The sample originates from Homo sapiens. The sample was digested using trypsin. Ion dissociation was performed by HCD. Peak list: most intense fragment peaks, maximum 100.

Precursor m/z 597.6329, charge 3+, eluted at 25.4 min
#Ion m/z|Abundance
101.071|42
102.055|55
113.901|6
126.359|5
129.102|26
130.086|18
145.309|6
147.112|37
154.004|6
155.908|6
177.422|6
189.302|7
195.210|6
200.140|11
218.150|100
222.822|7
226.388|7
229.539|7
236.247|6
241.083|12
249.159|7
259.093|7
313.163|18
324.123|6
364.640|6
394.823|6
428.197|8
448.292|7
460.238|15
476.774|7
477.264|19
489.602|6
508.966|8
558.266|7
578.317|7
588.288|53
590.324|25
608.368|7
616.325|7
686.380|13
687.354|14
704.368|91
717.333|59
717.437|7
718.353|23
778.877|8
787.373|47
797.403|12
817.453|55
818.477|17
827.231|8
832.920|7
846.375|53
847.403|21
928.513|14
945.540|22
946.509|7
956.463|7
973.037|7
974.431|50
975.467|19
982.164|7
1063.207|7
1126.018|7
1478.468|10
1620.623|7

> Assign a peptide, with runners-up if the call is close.
[+42.0106]-RNFQEEQINTRDAK, probability 99%

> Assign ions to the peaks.
147.112 is y1 +K, 218.150 is y2 +A, 590.324 is y5 +TRD, 704.368 is y6 +N, 817.453 is y7 +I, 313.163 is b2 +[+42.0106]-RN, 588.288 is b4 +FQ, 717.333 is b5 +E, 846.375 is b6 +E, 974.431 is b7 +Q, 787.373 is b12++, 129.102 is y1-H2O, 130.086 is y1-NH3, 200.140 is y2-H2O, 241.083 is int. EE-H2O, 259.093 is int. EE, 101.071 is imm(Q), 102.055 is imm(E)

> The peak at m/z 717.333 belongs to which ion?
m/z 717.333 = b5; the first 5 residues (RNFQE), charge 1+.

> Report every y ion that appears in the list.
y1, y2, y5, y6 and y7.

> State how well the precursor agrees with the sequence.
Since the calculated m/z is 597.6309, the error works out to +3.4 ppm.

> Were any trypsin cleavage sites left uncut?
2, namely after R1 and R11.